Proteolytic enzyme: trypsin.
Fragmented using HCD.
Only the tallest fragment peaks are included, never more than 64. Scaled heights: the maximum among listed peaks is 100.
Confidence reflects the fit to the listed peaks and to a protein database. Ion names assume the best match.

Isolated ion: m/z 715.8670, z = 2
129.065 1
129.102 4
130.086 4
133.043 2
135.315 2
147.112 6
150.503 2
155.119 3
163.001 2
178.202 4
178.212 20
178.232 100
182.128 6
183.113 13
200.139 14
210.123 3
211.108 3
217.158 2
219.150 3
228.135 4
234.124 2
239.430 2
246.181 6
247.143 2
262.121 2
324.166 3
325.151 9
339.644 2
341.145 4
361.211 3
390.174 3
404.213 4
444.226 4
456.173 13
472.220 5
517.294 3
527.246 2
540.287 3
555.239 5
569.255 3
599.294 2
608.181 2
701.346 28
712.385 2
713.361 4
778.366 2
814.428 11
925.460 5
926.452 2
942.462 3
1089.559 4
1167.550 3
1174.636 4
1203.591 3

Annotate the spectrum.
147.112 = y1 +K, 246.181 = y2 +V, 361.211 = y3 +D, 701.346 = y6 +PNE, 814.428 = y7 +L, 1089.559 = y9 +FQ, 1203.591 = y10 +N, 228.135 = b2 +QV, 129.102 = y1-H2O, 130.086 = y1-NH3, 925.460 = y8-NH3, 210.123 = b2-H2O, 211.108 = b2-NH3, 324.166 = b3-H2O, 325.151 = b3-NH3, 472.220 = b4-NH3, 599.294 = b5-H2O, 712.385 = b6-H2O, 713.361 = b6-NH3, 1167.550 = b10-H2O, 200.139 = a2, 341.145 = int. PNE, 456.173 = int. PNED, 555.239 = int. PNEDV

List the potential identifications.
{"QVNFQLPNEDVK": "99%"}

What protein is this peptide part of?
Histone deacetylase HDT3 (HDT3, Q9LZR5), residues 124 to 135 (other genes whose proteins hold it: 2).

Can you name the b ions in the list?
b2.

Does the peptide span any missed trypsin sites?
No, none.

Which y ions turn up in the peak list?
y1, y2, y3, y6, y7, y9 and y10.